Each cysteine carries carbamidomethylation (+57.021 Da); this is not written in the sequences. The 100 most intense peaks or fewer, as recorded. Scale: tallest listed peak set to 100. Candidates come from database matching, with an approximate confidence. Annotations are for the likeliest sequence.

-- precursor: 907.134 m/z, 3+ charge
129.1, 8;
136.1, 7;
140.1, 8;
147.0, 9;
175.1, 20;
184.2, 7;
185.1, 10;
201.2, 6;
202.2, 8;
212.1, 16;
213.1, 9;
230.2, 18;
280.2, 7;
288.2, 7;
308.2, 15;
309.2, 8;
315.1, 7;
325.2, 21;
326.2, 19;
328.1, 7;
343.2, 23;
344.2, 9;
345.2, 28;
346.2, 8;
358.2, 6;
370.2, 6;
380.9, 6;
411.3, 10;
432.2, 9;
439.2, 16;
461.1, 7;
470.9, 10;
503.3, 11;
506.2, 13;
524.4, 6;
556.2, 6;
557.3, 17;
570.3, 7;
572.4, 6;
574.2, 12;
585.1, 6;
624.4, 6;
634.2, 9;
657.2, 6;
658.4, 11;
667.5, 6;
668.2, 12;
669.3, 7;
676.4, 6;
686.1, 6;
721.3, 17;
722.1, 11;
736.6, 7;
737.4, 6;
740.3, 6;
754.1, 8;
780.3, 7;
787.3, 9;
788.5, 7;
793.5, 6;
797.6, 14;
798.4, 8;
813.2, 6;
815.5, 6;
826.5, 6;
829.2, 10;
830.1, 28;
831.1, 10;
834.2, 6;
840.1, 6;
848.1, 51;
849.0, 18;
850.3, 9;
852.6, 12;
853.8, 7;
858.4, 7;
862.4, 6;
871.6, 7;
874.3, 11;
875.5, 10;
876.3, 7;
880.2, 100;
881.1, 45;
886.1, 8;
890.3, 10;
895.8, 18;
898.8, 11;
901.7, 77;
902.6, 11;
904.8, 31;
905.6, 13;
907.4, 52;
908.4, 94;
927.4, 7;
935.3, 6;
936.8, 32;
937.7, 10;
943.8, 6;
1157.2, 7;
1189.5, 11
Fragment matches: y1 at 175.1; y3 at 345.2; y5 at 557.3; y7 at 826.5; y8^2 at 470.9; y15^2 at 880.2; y16^2 at 936.8; y20^2 at 1189.5; b2 at 230.2; b3 at 343.2; b5 at 570.3; b15^2 at 890.3; b2-H2O at 212.1; b3-H2O at 325.2; b6-NH3 at 668.2; a2 at 202.2; a3 at 315.1; b4-NH3 or y11^3 at 439.2; imm(Y) at 136.1; b6-NH3 isotope at 669.3
Putative peptide: QTILNDYITSQQM(ox)QVNLRPDVAR [high]
Formula: C115H191N35O39S | Calculated monoisotopic mass: 2718.3759 Da | Explained intensity: 27% | Measured neutral mass: 2718.380 Da | Stretches of unproven order: Q1-T2, L4-N5, D6-Y7, T9-V15, L17-R18, P19-D20, V21-A22

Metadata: Proteolytic enzyme: trypsin. Dissociation method: HCD. Expect fragment mass errors of up to 0.5 m/z.